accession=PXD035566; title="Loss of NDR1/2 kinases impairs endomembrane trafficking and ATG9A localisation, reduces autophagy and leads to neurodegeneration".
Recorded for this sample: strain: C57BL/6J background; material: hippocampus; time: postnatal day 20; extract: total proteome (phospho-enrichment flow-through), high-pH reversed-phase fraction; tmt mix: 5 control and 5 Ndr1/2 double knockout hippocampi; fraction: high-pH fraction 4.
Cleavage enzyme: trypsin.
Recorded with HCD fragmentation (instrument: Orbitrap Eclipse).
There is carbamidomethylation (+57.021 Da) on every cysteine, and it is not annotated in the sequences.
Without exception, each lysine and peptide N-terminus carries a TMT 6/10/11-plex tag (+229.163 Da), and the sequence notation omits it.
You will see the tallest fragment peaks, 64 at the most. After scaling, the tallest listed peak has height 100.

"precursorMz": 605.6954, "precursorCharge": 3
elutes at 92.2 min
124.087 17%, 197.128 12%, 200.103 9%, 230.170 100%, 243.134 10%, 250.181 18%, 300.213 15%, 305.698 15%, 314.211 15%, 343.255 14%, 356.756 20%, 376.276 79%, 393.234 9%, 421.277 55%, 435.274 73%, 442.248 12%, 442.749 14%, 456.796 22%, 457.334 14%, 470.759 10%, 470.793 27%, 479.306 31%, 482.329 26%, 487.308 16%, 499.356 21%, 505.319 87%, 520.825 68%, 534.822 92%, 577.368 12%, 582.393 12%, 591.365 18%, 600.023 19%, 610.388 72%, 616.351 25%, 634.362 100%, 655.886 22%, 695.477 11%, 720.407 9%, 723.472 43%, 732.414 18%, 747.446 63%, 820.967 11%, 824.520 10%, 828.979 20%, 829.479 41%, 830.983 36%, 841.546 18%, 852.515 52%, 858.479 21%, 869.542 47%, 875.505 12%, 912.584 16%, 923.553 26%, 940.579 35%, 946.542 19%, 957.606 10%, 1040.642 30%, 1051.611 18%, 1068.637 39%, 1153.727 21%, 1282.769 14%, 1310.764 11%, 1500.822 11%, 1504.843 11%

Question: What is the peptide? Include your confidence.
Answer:
1. LRQLEAQLEEK - 99%

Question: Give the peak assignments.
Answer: 200.103 is int(AQ) | 230.170 is tag ion | 243.134 is int(LE) | 250.181 is b2++ | 305.698 is b3-NH3++ | 314.211 is b3++ | 343.255 is b1 | 376.276 is y1 | 435.274 is b5++ | 470.793 is b6++ | 482.329 is b2-NH3 | 487.308 is y2-H2O | 499.356 is b2 | 505.319 is y2 | 534.822 is b7++ | 591.365 is b8++ | 600.023 is parent-NH3+++ | 610.388 is b3-NH3 | 616.351 is y3-H2O | 634.362 is y3 | 655.886 is b9++ | 720.407 is b10++ | 723.472 is b4-NH3 | 747.446 is y4 | 841.546 is a5 | 852.515 is b5-NH3 | 858.479 is y5-NH3 | 869.542 is b5 | 875.505 is y5 | 912.584 is a6 | 923.553 is b6-NH3 | 940.579 is b6 | 946.542 is y6 | 1040.642 is a7 | 1051.611 is b7-NH3 | 1068.637 is b7 | 1282.769 is a9 | 1310.764 is b9

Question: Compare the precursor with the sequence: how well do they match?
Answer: The error is -1.3 ppm, given a calculated m/z of 605.6962.

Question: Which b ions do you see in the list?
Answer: b1, b2, b3, b5, b6, b7, b8, b9 and b10.

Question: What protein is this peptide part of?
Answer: Liprin-alpha-3 (Ppfia3, P60469), residues 399 to 409.

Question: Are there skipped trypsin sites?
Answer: 1, on the C-terminal side of R2.